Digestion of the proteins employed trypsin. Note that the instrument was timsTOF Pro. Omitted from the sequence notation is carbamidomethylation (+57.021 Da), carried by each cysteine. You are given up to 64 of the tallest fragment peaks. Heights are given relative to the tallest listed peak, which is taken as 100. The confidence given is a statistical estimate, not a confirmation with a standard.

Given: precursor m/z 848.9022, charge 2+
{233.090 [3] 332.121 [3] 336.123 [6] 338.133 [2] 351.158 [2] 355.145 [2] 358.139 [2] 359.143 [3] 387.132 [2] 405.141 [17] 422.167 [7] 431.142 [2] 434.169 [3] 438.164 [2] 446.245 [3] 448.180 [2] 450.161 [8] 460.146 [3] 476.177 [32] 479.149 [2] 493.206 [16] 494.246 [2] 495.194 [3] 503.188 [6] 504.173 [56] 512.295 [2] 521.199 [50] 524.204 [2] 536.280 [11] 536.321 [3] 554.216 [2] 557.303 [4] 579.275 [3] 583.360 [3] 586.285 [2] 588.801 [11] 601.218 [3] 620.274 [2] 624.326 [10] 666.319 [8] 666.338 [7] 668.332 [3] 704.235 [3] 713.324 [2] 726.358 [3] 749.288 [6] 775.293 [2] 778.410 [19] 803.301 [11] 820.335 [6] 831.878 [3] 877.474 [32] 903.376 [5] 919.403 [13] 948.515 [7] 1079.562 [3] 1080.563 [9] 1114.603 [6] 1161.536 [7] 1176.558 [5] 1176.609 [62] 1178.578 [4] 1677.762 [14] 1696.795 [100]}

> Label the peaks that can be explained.
| m/z | ion |
|---|---|
| 1696.795 | p+ |
| 1176.609 | y10+ |
| 504.173 | b5-NH3+ |
| 521.199 | b5+ |
| 877.474 | y7+ |
| 778.410 | y6+ |
| 493.206 | a5+ |
| 919.403 | b9+ |
| 536.280 | y4+ |
| 588.801 | y10++ |
| 803.301 | b8-NH3+ |
| 624.326 | y11++ |
| 450.161 | b4+ |
| 1161.536 | b11+ |
| 948.515 | y8+ |
| 422.167 | a4+ |
| 749.288 | b7+ |
| 820.335 | b8+ |
| 336.123 | b3+ |
| 503.188 | b5-H2O+ |
| 1079.562 | y9+ |
| 601.218 | b6-NH3+ |
| 358.139 | internal-GDNA |

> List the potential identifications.
* YGDNAPMAVIEFVDR (0.99)

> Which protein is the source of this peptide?
Large ribosomal subunit protein bL17 (rplQ, B8H4G0), residues 104 to 118.

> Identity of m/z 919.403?
For m/z 919.403, the assignment is b9+: the first 9 residues (YGDNAPMAV), charge 1+.

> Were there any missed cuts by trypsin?
No.